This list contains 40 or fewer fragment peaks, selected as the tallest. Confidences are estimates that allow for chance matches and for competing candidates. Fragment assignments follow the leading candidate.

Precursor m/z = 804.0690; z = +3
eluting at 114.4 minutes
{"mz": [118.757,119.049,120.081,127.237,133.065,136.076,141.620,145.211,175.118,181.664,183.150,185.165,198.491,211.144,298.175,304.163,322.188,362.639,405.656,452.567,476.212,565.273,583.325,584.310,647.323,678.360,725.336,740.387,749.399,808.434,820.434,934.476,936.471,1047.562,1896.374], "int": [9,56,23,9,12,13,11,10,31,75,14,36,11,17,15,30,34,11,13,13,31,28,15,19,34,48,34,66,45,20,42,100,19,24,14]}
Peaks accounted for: 175.12 [y1], 322.19 [y2], 565.27 [y4], 678.36 [y5], 749.40 [y6], 820.43 [y7], 934.48 [y8], 1047.56 [y9], 185.17 [a2], 183.15 [internal LP-CO], 211.14 [internal LP], 647.32 [internal PIFM[Oxidation]AA], 120.08 [F immonium]
Peptide call: VLPIFM[Oxidation]AASQEC[Carbamidomethyl]INAALQDFR
Estimated confidence: 90%
Elemental formula: C106H168N28O32S2; Calculated mass: 2409.1821 Da; Mass error: +1.3 ppm; Bonds covered: 8 of 20; From protein: Uncharacterized protein Rv1360 (Rv1360, P9WM03); Species: Mycobacterium tuberculosis; Observed mass: 2409.185 Da

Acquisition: The biological source of the sample is Mycobacterium tuberculosis H37Rv. The peptides result from digestion with trypsin. The spectra were recorded on Orbitrap Eclipse.